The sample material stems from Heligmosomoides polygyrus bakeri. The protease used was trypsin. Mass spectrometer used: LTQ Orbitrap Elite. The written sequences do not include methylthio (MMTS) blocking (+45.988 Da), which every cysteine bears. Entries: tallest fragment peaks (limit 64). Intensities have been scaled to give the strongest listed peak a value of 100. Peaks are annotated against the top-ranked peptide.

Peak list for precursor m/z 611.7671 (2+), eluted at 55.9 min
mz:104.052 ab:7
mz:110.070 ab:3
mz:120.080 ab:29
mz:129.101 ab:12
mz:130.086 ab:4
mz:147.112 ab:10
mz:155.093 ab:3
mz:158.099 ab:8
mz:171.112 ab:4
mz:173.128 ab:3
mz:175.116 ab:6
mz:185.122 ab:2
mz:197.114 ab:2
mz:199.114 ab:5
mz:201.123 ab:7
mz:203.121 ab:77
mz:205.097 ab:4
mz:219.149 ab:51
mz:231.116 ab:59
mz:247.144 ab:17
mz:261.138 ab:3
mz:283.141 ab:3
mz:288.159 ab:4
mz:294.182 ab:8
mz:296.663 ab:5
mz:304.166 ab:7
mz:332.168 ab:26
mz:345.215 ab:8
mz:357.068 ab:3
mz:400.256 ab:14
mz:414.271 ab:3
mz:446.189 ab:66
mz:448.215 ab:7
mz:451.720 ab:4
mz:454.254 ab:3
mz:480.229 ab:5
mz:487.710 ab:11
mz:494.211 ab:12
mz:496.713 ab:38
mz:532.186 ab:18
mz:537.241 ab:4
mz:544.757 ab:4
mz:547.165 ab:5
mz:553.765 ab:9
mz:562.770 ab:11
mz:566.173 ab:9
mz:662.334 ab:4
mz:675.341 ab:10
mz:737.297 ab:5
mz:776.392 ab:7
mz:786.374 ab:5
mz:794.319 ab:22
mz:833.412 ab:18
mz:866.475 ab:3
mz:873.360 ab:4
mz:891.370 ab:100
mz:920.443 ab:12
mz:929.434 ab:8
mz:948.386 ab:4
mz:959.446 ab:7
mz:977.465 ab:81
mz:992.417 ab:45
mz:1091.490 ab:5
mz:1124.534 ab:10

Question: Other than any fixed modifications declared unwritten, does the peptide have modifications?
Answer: None.

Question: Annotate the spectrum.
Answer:
m/z 104.052: immonium M
m/z 129.101: y1-18
m/z 130.086: y1-17
m/z 147.112: y1
m/z 173.128: int. VT-28
m/z 201.123: int. VT
m/z 203.121: a2
m/z 231.116: b2
m/z 283.141: int. PGQ
m/z 304.166: a3
m/z 332.168: b3
m/z 345.215: y3
m/z 446.189: y8(2+)
m/z 487.710: y9-18(2+)
m/z 494.211: y4
m/z 496.713: y9(2+)
m/z 537.241: y10-18(2+)
m/z 547.165: int. PGQDC
m/z 737.297: y6
m/z 794.319: y7
m/z 873.360: y8-18
m/z 891.370: y8
m/z 992.417: y9
m/z 1091.490: y10

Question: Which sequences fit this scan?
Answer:
1) MVTPGQDCPTK (high)